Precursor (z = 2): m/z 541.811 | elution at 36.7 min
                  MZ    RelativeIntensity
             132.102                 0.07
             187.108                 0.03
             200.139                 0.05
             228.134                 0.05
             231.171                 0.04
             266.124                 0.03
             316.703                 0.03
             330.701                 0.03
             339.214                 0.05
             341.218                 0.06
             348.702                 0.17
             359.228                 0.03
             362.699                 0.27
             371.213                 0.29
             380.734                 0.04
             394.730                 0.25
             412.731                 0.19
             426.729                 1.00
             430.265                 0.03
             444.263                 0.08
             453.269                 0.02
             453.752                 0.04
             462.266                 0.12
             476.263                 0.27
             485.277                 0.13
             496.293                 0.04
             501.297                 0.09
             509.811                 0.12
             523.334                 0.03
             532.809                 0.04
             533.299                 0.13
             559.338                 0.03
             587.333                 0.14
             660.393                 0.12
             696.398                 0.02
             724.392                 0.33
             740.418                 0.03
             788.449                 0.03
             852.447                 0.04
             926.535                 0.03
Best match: M[Oxidation]RLGLHQVL, 0.99
Mods: oxidation on M1
Elemental formula: C47H83N15O12S
Share of listed intensity explained: 63%
Protein match: Protein diaphanous homolog 1 (DIAPH1, O60610)
Taxon: Homo sapiens
Neutral mass: 1081.607 Da
Stretches of unproven order: M1-L5
Fragment annotation: 426.729 [b7^2]; 724.392 [b6]; 476.263 [b8^2]; 362.699 [b6^2]; 587.333 [b5]; 533.299 [precursor-NH3^2]; 660.393 [b6-CH4SO]; 509.811 [precursor-CH4SO^2]; 132.102 [y1]; 341.218 [y3-H2O]; 228.134 [int QV]; 200.139 [int QV-CO]; 852.447 [b7]; 532.809 [precursor-H2O^2]; 231.171 [y2]; 559.338 [a5]; 266.124 [int HQ]; 359.228 [y3]; 788.449 [b7-CH4SO]; 523.334 [b5-CH4SO]; 696.398 [a6]

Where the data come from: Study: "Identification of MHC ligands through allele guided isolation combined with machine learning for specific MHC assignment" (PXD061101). Biological source: Homo sapiens. Sample details: strain: LP-1; material: cell line MHC class I immunopeptides; extract: 35% acetonitrile C18 elution. Keep in mind that nobody digested this sample with a protease before measuring it. Instrument and fragmentation method: Q Exactive, HCD.